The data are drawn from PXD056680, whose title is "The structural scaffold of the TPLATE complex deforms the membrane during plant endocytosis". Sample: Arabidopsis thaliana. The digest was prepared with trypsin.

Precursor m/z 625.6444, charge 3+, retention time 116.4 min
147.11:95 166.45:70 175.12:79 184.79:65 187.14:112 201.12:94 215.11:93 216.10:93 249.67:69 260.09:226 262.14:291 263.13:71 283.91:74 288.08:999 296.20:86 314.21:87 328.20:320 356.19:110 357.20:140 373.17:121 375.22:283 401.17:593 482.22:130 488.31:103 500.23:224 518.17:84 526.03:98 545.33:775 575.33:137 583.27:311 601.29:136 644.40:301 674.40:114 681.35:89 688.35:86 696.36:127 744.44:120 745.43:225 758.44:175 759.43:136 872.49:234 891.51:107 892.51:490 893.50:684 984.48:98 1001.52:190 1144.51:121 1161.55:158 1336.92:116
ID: (cam)-DDLVTLC(cam)ENNVGLLDK (60%); DD(cam)LVTLC(cam)ENNVGLLDK (5%); D(cam)DLVTLC(cam)ENNVGLLDK (5%)
Measured neutral mass: 1873.911 Da
Fragment annotation, assuming the first: y1 (147.11), internal VT (201.12), a2 (260.09), y2 (262.14), b2 (288.08), internal LVT-H2O (296.20), internal LVT (314.21), a3 (373.17), y3 (375.22), b3 (401.17), b4-H2O (482.22), y4 (488.31), b4 (500.23), internal C(cam)ENN (518.17), y5 (545.33), b5-H2O (583.27), b5 (601.29), y6 (644.40), y12 2+ (688.35), y7 (758.44), y8 (872.49), y9 (1001.52), y10 (1161.55)